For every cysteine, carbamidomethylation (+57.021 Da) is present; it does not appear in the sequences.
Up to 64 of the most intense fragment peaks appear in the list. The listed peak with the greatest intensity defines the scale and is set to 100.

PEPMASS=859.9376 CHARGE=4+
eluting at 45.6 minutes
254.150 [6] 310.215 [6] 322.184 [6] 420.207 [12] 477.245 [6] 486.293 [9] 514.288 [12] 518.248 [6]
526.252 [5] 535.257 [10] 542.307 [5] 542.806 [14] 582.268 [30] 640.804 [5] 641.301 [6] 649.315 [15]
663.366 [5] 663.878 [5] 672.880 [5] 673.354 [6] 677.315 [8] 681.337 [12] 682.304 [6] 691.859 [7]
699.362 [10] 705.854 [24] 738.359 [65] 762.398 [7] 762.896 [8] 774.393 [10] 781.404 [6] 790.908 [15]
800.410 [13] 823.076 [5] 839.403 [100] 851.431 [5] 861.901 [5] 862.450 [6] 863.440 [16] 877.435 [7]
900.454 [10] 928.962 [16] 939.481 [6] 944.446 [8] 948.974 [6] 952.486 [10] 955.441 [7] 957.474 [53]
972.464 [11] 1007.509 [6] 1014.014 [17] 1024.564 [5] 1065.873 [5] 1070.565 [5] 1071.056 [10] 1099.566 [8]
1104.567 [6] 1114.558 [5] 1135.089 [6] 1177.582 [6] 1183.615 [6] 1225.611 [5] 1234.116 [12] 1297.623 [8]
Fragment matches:
| m/z | ion |
|---|---|
| 322.184 | y2 +FR |
| 582.268 | y4 +EM |
| 681.337 | y5 +V |
| 738.359 | y6 +G |
| 839.403 | y7 +T |
| 420.207 | y7++ |
| 952.486 | y8 +I |
| 1234.116 | b25-H2O++ |
Matches:
1. IETGVANTGDPVEIIGMGAEKLTSTITGVEMFR - 0.60
2. another sequence or form - 0.40

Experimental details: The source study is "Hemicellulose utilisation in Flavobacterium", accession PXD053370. Sample species: Flavobacterium sp. F52. Recorded for this sample: material: whole cells; medium: minimal A medium with glucose. Cleavage enzyme: trypsin. The instrument in this experiment was Orbitrap Fusion.